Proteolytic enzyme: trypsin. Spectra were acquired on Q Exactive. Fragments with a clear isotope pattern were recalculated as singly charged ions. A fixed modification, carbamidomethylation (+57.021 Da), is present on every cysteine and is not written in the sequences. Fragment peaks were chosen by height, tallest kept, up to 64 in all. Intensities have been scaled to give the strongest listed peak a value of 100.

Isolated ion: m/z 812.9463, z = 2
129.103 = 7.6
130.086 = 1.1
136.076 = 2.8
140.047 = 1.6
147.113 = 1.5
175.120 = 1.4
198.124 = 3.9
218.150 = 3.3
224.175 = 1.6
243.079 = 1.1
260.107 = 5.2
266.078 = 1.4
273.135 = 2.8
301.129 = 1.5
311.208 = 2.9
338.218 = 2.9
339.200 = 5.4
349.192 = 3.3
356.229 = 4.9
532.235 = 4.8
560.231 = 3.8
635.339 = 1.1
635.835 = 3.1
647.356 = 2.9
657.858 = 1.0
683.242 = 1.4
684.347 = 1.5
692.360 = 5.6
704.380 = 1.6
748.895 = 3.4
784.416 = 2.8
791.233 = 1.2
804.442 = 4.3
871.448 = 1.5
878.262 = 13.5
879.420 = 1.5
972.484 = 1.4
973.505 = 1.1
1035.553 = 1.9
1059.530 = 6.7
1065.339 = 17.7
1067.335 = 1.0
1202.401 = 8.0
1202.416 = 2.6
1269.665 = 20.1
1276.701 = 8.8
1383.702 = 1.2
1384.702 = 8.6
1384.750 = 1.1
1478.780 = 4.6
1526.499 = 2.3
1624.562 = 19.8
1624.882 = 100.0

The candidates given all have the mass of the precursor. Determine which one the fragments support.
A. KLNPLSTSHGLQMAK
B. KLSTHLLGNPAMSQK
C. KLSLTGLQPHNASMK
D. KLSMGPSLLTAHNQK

Select A (KLNPLSTSHGLQMAK). Per candidate, the matched b and y ions number 18 for A, 5 for B, 5 for C and 5 for D.

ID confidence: firm
Peak annotations: 147.113 y1 | 218.150 y2 | 349.192 y3 | 647.356 y6 | 784.416 y7 | 871.448 y8 | 972.484 y9 | 1059.530 y10 | 1269.665 y12 | 635.339 y12^2 | 1383.702 y13 | 692.360 y13^2 | 748.895 y14^2 | 356.229 b3 | 1035.553 b10 | 1276.701 b12 | 704.380 b13^2 | 1478.780 b14 | 129.103 y1-18 | 130.086 y1-17 | 224.175 b2-18 | 338.218 b3-18 | 339.200 b3-17 | 804.442 precursor-17^2 | 1624.882 precursor